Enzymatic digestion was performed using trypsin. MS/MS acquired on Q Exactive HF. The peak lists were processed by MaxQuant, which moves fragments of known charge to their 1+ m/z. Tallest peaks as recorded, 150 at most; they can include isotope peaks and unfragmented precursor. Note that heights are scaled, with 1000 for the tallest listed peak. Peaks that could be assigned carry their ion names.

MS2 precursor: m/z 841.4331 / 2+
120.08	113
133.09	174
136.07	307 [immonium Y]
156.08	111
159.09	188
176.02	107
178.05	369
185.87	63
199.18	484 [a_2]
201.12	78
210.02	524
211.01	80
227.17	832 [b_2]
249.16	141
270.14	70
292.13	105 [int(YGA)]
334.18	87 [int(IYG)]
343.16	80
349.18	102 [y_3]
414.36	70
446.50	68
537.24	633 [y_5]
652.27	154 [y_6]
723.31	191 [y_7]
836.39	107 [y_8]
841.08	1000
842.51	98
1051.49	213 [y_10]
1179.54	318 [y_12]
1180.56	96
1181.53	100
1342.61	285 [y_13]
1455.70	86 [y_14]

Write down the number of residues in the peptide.
Residues: 16.

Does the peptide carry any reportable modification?
The answer is no.

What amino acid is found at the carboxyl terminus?
Residue: arginine (R).

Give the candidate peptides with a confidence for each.
LLIYGATNLADGMSSR
Conf.: 0.99
Lower-ranked matches: n/a

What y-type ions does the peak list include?
y3, y5, y6, y7, y8, y10, y12, y13 and y14.

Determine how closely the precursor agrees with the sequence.
Computed m/z 841.4325, giving +0.7 ppm error.

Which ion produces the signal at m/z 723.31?
At m/z 723.31: y_7, corresponding to the last 7 residues (ADGMSSR), charge 1+.

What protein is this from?
Immunoglobulin kappa chain variable 12-89 (Igkv12-89, A0A0G2JGW8), residues 63 to 78.